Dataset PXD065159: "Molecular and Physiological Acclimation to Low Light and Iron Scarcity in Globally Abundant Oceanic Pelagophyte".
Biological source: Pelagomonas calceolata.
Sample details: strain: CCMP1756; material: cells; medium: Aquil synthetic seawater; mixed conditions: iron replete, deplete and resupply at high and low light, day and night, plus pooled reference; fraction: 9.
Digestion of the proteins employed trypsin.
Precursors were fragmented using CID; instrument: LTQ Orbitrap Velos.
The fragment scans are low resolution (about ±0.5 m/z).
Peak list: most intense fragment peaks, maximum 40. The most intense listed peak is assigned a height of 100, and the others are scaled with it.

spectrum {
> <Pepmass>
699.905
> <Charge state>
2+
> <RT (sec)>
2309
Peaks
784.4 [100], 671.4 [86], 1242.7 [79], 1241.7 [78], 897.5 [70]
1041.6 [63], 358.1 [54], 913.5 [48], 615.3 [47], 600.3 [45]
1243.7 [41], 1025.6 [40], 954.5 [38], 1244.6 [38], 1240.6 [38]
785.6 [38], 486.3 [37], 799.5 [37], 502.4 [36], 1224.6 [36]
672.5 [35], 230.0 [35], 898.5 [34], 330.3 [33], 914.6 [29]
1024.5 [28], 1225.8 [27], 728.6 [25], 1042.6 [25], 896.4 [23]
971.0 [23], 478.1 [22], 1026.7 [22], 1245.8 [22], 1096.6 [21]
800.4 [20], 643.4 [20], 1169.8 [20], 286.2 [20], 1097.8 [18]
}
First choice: (+229.16)-QQNALLGAAQR
Confidence in the match: 99%
Elemental formula: C56[13C]4H104N19[15N]O18
Explained intensity: 75%
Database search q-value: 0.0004
Protein's organism: Pelagomonas calceolata
Assigned peaks:
- 502.4: y5
- 615.3: y6
- 728.6: y7
- 799.5: y8
- 913.5: y9
- 1041.6: y10
- 358.1: b1
- 486.3: b2
- 600.3: b3
- 671.4: b4
- 784.4: b5
- 897.5: b6
- 954.5: b7
- 1025.6: b8
- 1096.6: b9
- 1224.6: b10
- 286.2: y2-NH3
- 896.4: y9-NH3
- 1024.5: y10-NH3
- 330.3: a1
- 643.4: a4
- 672.5: b4+i
- 785.6: b5+i
- 800.4: y8+i
- 898.5: b6+i
- 914.6: y9+i
- 1026.7: b8+i
- 1042.6: y10+i
- 1097.8: b9+i
- 1225.8: b10+i